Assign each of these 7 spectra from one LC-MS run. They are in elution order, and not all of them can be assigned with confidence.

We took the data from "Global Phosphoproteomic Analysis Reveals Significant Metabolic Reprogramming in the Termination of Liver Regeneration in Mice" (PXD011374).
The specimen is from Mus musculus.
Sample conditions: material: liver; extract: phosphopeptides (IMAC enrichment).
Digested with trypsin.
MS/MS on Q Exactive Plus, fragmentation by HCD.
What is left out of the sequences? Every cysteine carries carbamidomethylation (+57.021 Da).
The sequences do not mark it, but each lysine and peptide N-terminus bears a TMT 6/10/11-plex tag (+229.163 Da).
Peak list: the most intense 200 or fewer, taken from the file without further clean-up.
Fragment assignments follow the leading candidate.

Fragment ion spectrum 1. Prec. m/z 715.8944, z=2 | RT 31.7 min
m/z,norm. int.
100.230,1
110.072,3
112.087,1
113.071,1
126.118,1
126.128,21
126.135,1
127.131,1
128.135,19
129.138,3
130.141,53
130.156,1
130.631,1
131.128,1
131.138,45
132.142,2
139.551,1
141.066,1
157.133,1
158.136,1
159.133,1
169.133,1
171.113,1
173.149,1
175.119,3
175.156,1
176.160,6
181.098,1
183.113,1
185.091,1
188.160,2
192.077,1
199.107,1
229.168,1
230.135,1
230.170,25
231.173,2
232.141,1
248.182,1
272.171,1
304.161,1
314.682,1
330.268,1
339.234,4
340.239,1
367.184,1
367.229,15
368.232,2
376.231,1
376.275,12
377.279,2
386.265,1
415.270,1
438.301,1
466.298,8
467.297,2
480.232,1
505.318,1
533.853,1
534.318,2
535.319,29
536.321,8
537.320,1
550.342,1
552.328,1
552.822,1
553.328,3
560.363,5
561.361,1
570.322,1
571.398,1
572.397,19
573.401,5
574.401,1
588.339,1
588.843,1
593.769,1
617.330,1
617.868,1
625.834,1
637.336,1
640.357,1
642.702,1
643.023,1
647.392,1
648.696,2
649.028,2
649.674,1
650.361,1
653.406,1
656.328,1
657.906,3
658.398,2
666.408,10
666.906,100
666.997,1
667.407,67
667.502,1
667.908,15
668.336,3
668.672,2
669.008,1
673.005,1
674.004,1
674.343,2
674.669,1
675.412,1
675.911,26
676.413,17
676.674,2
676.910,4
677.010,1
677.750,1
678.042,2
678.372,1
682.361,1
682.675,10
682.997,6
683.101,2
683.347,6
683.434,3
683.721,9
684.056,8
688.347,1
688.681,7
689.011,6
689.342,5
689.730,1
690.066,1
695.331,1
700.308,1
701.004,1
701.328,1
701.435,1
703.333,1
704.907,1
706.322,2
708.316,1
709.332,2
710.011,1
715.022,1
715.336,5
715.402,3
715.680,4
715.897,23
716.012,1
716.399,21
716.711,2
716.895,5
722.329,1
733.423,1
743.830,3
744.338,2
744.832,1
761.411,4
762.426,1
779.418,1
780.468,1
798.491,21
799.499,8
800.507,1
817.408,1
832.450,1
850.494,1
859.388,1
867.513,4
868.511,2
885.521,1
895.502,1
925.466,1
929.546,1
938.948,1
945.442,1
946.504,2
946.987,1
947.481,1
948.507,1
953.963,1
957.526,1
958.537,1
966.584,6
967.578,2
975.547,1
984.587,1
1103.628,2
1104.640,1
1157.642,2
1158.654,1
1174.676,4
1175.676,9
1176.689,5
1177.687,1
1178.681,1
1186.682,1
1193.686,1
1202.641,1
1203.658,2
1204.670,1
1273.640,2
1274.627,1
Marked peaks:
y1: 376.275
y3: 572.397
y4: 701.435
y5: 798.491
b1: 367.229
b2: 466.298
b5: 859.388
y4-18: 683.434
y6-98: 867.513
y7-98: 966.584
b3-98: 535.319
b5-98: 761.411
b7-98: 957.526
a1: 339.234
a2: 438.301
p-98^2+: 666.906
p^2+: 715.897
immonium H: 110.072
cleaved tag: 230.170
tag reporter: 126.118
tag reporter: 126.128
tag reporter: 126.135
tag reporter: 127.131
tag reporter: 128.135
tag reporter: 129.138
tag reporter: 130.141
tag reporter: 131.138
tag reporter M+1: 132.142
cleaved tag M+1: 231.173
a1 M+1: 340.239
b1 M+1: 368.232
y1 M+1: 377.279
b2 M+1: 467.297
b3-98 M+1: 536.321
b3-98 M+2: 537.320
y3 M+1: 573.401
y3 M+2: 574.401
p-98^2+ M+1: 667.407
p-98^2+ M+2: 667.908
p^2+ M+1: 716.399
p^2+ M+2: 716.895
y5 M+1: 799.499
y5 M+2: 800.507
y6-98 M+1: 868.511
b7-98 M+1: 958.537
Possible sequences:
  HVS(ph)PEPVK (prob. 99%)
Mods: phosphorylation on S3
From protein: Proliferation marker protein Ki-67 (Mki67, E9PVX6)
Order not shown by the fragments: P6-V7

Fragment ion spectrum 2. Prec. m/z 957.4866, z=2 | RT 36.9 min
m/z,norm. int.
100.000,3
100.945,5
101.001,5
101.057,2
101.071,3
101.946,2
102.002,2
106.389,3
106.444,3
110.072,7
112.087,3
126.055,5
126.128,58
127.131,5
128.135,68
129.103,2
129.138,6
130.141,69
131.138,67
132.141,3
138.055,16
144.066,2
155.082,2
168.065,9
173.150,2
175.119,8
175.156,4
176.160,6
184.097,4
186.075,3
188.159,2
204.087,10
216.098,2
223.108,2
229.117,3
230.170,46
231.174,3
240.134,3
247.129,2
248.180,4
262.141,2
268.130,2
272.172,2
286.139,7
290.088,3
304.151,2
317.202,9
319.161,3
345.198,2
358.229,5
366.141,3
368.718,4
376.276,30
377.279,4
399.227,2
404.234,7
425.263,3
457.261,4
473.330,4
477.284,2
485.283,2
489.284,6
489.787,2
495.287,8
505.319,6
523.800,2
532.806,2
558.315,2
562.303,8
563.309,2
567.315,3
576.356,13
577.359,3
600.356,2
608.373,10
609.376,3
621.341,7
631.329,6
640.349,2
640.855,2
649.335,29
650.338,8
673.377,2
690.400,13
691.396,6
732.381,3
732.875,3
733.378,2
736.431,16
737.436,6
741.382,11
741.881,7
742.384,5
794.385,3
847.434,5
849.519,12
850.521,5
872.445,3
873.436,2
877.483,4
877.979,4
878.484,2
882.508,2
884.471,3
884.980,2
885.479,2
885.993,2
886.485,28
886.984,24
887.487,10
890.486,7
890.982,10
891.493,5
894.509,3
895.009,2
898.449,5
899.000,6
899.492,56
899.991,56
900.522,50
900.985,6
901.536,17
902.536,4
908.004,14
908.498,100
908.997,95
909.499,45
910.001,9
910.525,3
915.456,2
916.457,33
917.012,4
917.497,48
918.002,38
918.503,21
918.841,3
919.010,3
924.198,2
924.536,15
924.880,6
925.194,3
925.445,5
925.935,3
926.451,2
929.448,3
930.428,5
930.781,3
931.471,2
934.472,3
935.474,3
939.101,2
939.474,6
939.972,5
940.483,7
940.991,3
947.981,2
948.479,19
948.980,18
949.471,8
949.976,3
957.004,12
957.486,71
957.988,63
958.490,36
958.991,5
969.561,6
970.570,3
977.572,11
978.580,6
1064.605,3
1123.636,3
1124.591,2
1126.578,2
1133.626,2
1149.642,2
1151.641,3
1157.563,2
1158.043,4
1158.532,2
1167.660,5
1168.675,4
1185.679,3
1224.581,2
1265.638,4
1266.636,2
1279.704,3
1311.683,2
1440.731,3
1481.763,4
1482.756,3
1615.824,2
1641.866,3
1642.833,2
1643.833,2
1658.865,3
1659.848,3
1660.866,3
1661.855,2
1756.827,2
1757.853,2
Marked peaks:
y1: 376.276
y2: 505.319
y3: 576.356
y4: 690.400
y9: 1265.638
b1: 317.202
b2: 404.234
b4: 562.303
b5: 649.335
b7: 847.434
b10: 1224.581
y4-17: 673.377
y7-98: 969.561
y7-98^2+: 485.283
y9-98: 1167.660
b5-18: 631.329
b8-98: 916.457
b12-98: 1311.683
b13-98: 1440.731
a3: 477.284
a5: 621.341
p-98^2+: 908.498
p-18^2+: 948.479
p^2+: 957.486
int. SPT-18: 268.130
int. SPT: 286.139
cleaved tag: 230.170
tag reporter: 126.128
tag reporter: 127.131
tag reporter: 128.135
tag reporter: 129.138
tag reporter: 130.141
tag reporter: 131.138
tag reporter M+1: 132.141
cleaved tag M+1: 231.174
y1 M+1: 377.279
b4 M+1: 563.309
y3 M+1: 577.359
b5 M+1: 650.338
p-98^2+ M+1: 908.997
p-98^2+ M+2: 909.499
p-98^2+ M+3: 910.001
p-18^2+ M+1: 948.980
p^2+ M+1: 957.988
p^2+ M+2: 958.490
p^2+ M+3: 958.991
y7-98 M+1: 970.570
y9 M+1: 1266.636
Possible sequences:
  SSTGSPTS(ph)PINAEK (prob. 99%)
Mods: phosphorylation on S8
Order not shown by the fragments: T3-G4, P6-T7, S8-I10

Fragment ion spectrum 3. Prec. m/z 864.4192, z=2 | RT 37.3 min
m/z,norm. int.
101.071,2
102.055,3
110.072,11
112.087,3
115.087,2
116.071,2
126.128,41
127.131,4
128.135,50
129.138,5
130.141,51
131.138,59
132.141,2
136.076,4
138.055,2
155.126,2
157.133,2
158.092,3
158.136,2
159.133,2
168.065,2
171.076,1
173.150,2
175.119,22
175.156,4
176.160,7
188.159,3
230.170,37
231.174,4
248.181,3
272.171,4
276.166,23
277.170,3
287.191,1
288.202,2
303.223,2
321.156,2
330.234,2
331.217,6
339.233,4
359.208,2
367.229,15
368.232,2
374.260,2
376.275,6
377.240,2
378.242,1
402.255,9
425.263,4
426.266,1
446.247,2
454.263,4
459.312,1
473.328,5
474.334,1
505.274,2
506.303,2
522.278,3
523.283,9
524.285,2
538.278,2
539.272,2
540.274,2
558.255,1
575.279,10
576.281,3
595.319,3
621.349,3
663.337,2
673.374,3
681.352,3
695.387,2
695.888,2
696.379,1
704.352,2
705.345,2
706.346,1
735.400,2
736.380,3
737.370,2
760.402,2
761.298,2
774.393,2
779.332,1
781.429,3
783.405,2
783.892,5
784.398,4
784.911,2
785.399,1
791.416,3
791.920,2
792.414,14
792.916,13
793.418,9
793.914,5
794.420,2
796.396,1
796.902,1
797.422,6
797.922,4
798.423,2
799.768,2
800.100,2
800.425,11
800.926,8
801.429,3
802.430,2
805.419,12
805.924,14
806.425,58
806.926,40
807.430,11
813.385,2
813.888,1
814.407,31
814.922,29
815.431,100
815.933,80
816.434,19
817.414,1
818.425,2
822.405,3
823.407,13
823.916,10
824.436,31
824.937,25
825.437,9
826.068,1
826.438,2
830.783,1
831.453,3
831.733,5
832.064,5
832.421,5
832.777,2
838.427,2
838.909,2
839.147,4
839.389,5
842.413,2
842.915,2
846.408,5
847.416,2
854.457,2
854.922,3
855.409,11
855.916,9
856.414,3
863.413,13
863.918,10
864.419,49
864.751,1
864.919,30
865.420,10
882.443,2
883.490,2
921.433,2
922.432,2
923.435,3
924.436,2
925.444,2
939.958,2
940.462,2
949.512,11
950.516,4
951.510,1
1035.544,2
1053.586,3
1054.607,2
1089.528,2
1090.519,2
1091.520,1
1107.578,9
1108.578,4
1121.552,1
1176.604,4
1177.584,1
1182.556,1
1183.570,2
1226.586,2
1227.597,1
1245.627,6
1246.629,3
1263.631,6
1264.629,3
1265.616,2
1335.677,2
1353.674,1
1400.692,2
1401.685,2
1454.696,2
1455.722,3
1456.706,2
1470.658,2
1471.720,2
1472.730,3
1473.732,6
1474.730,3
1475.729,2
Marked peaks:
y1: 175.119
y5: 595.319
y9: 949.512
y11: 1107.578
b1: 367.229
b2: 454.263
b5: 779.332
y1-17: 158.092
y2-17: 321.156
y12-98: 1176.604
y13-98: 1263.631
b3-98: 523.283
b5-98: 681.352
b9-98: 1035.544
b9-18^2+: 558.255
a1: 339.233
p-98^2+: 815.431
p-18^2+: 855.409
p^2+: 864.419
immonium H: 110.072
immonium R-17: 112.087
immonium Y: 136.076
cleaved tag: 230.170
tag reporter: 126.128
tag reporter: 127.131
tag reporter: 128.135
tag reporter: 129.138
tag reporter: 130.141
tag reporter: 131.138
tag reporter M+1: 132.141
cleaved tag M+1: 231.174
b1 M+1: 368.232
b3-98 M+1: 524.285
p-98^2+ M+1: 815.933
p-98^2+ M+2: 816.434
p-18^2+ M+1: 855.916
p-18^2+ M+2: 856.414
p^2+ M+1: 864.919
p^2+ M+2: 865.420
y9 M+1: 950.516
y11 M+1: 1108.578
y13-98 M+1: 1264.629
Possible sequences:
  HSS(ph)GTPASVGSLYR (prob. 95%)
Mods: phosphorylation on S3
Order not shown by the fragments: G4-T5, P6-V9, G10-Y13

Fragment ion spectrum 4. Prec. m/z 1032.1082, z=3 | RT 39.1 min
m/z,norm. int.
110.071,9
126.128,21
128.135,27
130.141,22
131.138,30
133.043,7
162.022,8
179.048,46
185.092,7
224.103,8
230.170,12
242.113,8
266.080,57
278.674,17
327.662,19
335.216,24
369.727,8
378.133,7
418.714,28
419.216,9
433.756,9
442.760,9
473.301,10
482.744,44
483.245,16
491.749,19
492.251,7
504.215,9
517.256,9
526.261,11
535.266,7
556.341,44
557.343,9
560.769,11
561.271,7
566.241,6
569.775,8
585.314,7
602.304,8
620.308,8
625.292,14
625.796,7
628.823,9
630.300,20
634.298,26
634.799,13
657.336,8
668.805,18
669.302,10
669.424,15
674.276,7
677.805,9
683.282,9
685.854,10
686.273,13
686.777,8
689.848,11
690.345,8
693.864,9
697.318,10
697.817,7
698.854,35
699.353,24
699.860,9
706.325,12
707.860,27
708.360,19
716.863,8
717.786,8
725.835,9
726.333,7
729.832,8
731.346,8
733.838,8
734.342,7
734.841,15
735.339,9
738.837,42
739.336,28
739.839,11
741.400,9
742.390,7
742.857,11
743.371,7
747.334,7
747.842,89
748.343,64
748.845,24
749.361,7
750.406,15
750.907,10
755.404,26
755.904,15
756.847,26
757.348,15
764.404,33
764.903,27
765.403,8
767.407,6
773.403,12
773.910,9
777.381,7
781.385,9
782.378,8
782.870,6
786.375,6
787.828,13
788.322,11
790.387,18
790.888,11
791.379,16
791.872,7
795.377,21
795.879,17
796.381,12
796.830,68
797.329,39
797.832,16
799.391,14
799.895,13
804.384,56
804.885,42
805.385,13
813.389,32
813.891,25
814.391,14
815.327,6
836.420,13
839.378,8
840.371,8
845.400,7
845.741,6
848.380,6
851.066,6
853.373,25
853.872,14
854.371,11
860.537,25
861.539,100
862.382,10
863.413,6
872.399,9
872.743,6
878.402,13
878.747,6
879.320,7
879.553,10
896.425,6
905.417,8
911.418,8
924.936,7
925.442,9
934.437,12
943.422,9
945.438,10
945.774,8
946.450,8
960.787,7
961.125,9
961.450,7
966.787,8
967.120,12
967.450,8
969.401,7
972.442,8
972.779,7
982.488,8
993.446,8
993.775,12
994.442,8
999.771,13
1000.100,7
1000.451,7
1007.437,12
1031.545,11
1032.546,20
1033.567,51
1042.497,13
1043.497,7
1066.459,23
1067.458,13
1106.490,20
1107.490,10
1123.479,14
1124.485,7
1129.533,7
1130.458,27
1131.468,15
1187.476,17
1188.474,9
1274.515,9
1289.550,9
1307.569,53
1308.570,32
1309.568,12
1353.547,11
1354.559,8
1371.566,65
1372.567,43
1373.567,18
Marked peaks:
y1: 179.048
y2: 266.080
y10: 1130.458
y11: 1187.476
y12: 1274.515
y13: 1371.566
b2: 473.301
b3^2+: 327.662
b4: 767.407
b9^2+: 683.282
b13^2+: 862.382
y9-64: 969.401
y10-64: 1066.459
y11-64: 1123.479
y13-64: 1307.569
y13-18: 1353.547
b3-98: 556.341
b3-98^2+: 278.674
b4-98: 669.424
b4-98^2+: 335.216
b5-98: 836.420
b5-98^2+: 418.714
b6-98^2+: 482.744
b7-98^2+: 526.261
b7-18^2+: 566.241
b8-98^2+: 569.775
b9-98^2+: 634.298
b9-18^2+: 674.276
b10-98^2+: 677.805
b11-98^2+: 706.325
b12-98^2+: 756.847
b12-18^2+: 796.830
b13-98^2+: 813.389
b13-18^2+: 853.373
int. PSG-18: 224.103
int. PSG: 242.113
int. TM(ox)E: 378.133
immonium H: 110.071
immonium C(cam): 133.043
cleaved tag: 230.170
tag reporter: 126.128
tag reporter: 128.135
tag reporter: 130.141
tag reporter: 131.138
b5-98^2+ M+1: 419.216
b6-98^2+ M+1: 483.245
b3-98 M+1: 557.343
b9-98^2+ M+1: 634.799
b12-98^2+ M+1: 757.348
b12-18^2+ M+1: 797.329
b12-18^2+ M+2: 797.832
b13-98^2+ M+1: 813.891
b13-98^2+ M+2: 814.391
b13-18^2+ M+1: 853.872
b13-18^2+ M+2: 854.371
y10-64 M+1: 1067.458
y11-64 M+1: 1124.485
y10 M+1: 1131.468
y11 M+1: 1188.474
y13-64 M+1: 1308.570
y13-64 M+2: 1309.568
y13-18 M+1: 1354.559
y13 M+1: 1372.567
y13 M+2: 1373.567
Possible sequences:
  SRT(ph)LS(ph)QSSESGTLPSGPPGHTM(ox)EVSC (prob. 40%)
  S(ph)RTLS(ph)QSSESGTLPSGPPGHTM(ox)EVSC (prob. 20%)
  SRT(ph)LSQS(ph)SESGTLPSGPPGHTM(ox)EVSC (prob. 20%)
  S(ph)RTLSQS(ph)SESGTLPSGPPGHTM(ox)EVSC (prob. 10%)
From protein: Protein NDRG2 (Ndrg2, Q9QYG0)

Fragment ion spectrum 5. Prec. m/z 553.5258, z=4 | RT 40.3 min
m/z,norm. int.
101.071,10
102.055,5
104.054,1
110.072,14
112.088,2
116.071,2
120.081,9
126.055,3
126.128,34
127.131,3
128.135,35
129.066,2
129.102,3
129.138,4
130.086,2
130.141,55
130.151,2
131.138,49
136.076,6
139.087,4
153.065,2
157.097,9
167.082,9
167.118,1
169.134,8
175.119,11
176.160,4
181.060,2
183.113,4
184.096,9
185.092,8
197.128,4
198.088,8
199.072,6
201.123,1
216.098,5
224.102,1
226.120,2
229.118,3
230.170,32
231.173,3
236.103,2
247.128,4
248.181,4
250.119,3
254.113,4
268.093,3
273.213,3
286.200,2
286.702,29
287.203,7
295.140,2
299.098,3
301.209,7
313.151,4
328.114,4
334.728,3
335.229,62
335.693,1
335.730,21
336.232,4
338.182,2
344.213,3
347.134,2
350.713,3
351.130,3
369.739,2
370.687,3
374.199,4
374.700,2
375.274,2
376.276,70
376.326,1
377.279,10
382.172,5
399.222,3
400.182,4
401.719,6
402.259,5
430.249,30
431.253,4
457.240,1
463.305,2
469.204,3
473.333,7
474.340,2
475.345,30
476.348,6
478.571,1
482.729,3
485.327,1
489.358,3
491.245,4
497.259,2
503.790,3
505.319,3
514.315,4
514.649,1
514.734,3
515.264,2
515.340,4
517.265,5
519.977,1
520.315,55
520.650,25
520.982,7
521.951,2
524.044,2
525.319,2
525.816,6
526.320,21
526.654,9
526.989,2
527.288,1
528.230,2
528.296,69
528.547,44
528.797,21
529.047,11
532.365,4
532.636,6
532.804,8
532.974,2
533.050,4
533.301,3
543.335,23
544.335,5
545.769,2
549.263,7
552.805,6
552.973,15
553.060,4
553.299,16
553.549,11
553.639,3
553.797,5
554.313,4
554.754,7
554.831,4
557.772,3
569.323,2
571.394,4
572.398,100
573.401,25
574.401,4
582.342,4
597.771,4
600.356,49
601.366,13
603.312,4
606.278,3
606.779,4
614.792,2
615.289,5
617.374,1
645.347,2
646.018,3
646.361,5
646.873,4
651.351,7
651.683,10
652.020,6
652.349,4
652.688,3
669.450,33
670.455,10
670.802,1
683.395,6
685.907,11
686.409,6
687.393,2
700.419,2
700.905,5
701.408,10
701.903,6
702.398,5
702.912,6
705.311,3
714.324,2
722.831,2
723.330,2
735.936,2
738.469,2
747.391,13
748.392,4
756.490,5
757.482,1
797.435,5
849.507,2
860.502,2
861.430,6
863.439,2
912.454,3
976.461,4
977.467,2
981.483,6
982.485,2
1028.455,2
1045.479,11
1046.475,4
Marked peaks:
y1: 376.276
y2: 475.345
y3: 572.398
y3^2+: 286.702
y4: 669.450
y4^2+: 335.229
b1: 301.209
b2: 430.249
b3: 543.335
b4: 600.356
b5: 747.391
b6: 861.430
b7: 976.461
y5-18: 738.469
y5-18^2+: 369.739
y8-18^2+: 525.816
y9-98^2+: 569.323
b3-18: 525.319
b4-18: 582.342
b5-64: 683.395
b6-64: 797.435
b8-98: 1045.479
a1: 273.213
a2: 402.259
a3: 515.340
p-17^4+: 549.263
int. PS-28: 157.097
int. PS-18: 167.082
int. PV-28: 169.134
int. PS: 185.092
int. PV: 197.128
int. SQ-18: 198.088
int. SQ: 216.098
int. PSQ-18: 295.140
int. PSQ: 313.151
int. PSQS: 400.182
immonium Q: 101.071
immonium E: 102.055
immonium M: 104.054
cleaved tag: 230.170
tag reporter: 126.128
tag reporter: 127.131
tag reporter: 128.135
tag reporter: 129.138
tag reporter: 130.141
tag reporter: 131.138
cleaved tag M+1: 231.173
y3^2+ M+1: 287.203
y4^2+ M+1: 335.730
y4^2+ M+2: 336.232
y1 M+1: 377.279
b2 M+1: 431.253
y2 M+1: 476.348
b3 M+1: 544.335
y3 M+1: 573.401
y3 M+2: 574.401
y4 M+1: 670.455
b5 M+1: 748.392
b7 M+1: 977.467
b8-98 M+1: 1046.475
Possible sequences:
  AELGM(ox)NDS(ph)PSQSPPVK (prob. 80%)
  AELGM(ox)NDSPS(ph)QSPPVK (prob. 15%)

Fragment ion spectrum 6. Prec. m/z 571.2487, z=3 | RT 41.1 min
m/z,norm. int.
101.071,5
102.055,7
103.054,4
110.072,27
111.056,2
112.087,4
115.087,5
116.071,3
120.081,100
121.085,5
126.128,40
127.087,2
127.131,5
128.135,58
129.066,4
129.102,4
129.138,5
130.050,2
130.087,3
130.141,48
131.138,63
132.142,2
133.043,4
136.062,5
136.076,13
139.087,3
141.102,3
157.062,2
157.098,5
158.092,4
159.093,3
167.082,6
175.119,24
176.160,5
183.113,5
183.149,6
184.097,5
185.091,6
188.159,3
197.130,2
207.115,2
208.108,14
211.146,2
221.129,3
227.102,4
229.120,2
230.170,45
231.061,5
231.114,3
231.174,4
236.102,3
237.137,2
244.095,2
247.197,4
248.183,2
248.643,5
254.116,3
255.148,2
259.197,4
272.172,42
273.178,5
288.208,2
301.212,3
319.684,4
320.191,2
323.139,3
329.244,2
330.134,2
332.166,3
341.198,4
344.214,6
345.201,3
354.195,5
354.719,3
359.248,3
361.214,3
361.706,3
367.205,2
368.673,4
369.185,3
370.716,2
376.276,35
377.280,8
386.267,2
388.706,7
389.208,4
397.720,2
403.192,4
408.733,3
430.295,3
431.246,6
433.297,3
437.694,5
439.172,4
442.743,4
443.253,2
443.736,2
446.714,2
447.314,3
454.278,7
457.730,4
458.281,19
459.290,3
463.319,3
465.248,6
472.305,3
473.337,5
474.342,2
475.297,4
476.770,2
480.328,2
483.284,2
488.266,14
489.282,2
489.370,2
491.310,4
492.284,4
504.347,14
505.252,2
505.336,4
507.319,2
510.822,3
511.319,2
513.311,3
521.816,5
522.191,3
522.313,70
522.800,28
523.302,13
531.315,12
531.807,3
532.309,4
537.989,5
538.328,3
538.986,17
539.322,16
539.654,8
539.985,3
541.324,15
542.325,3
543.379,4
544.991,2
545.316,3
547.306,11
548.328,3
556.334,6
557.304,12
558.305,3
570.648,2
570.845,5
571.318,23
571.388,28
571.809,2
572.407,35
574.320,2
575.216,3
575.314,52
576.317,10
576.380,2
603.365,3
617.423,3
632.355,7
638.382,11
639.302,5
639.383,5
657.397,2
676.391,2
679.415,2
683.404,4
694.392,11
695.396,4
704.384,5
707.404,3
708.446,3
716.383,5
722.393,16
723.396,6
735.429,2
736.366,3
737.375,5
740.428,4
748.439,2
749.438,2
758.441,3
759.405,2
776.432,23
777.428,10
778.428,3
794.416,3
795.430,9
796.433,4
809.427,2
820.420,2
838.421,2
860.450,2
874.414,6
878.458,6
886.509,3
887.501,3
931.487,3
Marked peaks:
y1: 175.119
y2: 272.172
y3: 439.172
y6^2+: 368.673
b1: 344.214
b2: 431.246
b3: 488.266
y1-17: 158.092
y2-17: 255.148
y4-98: 454.278
y6-98^2+: 319.684
immonium R-17: 112.087
immonium F: 120.081
cleaved tag: 230.170
tag reporter: 126.128
tag reporter: 127.131
tag reporter: 128.135
tag reporter: 129.138
tag reporter: 130.141
tag reporter: 131.138
immonium F M+1: 121.085
tag reporter M+1: 132.142
cleaved tag M+1: 231.174
y2 M+1: 273.178
Possible sequences:
  NSGSFSS(ph)PSIS(ph)PR (prob. 65%)
  NSGSFS(ph)SPSIS(ph)PR (prob. 15%)
  NSGS(ph)FSSPSIS(ph)PR (prob. 15%)
From protein: Microtubule-associated tumor suppressor 1 homolog (Mtus1, Q5HZI1)

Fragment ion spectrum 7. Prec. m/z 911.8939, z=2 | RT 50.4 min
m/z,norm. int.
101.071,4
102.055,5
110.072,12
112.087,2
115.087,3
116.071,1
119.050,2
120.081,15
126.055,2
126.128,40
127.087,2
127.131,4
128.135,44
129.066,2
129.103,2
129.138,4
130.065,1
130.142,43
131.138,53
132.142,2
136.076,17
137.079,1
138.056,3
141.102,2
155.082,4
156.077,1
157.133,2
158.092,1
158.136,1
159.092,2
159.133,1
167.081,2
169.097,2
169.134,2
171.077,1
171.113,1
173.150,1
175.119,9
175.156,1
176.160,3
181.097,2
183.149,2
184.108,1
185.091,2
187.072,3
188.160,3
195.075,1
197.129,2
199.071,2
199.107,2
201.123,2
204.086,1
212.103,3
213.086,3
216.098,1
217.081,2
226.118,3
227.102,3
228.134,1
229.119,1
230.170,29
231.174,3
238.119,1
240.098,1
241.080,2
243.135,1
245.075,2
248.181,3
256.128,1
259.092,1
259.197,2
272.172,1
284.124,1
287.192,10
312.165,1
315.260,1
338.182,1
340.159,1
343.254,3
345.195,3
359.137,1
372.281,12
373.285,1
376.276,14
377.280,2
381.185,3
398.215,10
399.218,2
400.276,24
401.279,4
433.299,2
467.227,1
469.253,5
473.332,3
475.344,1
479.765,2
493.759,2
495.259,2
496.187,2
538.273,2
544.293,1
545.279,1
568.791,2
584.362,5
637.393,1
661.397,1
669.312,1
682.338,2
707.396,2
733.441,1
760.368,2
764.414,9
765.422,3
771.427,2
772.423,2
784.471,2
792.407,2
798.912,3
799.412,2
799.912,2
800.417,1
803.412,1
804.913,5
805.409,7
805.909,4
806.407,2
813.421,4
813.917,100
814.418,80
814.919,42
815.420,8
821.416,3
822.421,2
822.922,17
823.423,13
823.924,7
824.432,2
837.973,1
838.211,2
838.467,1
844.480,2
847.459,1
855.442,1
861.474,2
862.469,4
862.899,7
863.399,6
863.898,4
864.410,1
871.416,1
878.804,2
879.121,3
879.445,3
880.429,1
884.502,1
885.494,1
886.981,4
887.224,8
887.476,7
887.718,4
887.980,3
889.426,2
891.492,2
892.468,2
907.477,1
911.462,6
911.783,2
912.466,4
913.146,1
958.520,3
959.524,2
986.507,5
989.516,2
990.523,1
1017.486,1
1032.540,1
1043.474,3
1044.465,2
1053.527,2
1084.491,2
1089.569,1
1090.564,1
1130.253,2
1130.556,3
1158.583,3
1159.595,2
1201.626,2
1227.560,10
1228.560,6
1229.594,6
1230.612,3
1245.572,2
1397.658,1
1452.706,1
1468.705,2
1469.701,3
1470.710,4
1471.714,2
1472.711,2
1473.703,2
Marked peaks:
y1: 175.119
y4: 496.187
b1: 287.192
b2: 400.276
b4: 584.362
b6: 844.480
b7: 958.520
b8: 1089.569
y1-17: 158.092
y4-98: 398.215
y5-98: 469.253
b9-98: 1158.583
a1: 259.197
a2: 372.281
p-98^2+: 862.899
int. APG: 226.118
immonium R-17: 112.087
immonium Y: 136.076
cleaved tag: 230.170
tag reporter: 126.128
tag reporter: 127.131
tag reporter: 128.135
tag reporter: 129.138
tag reporter: 130.142
tag reporter: 131.138
tag reporter M+1: 132.142
immonium Y M+1: 137.079
cleaved tag M+1: 231.174
a2 M+1: 373.285
y4-98 M+1: 399.218
b2 M+1: 401.279
p-98^2+ M+1: 863.399
p-98^2+ M+2: 863.898
b7 M+1: 959.524
b8 M+1: 1090.564
b9-98 M+1: 1159.595
Possible sequences:
  GLPSPYNMS(ph)APGS(ph)R (prob. 99%)
Mods: phosphorylation on S9 and phosphorylation on S13
From protein: Desmoplakin (Dsp, E9Q557)
Order not shown by the fragments: P3-S4, P5-Y6, S9-A10, P11-S13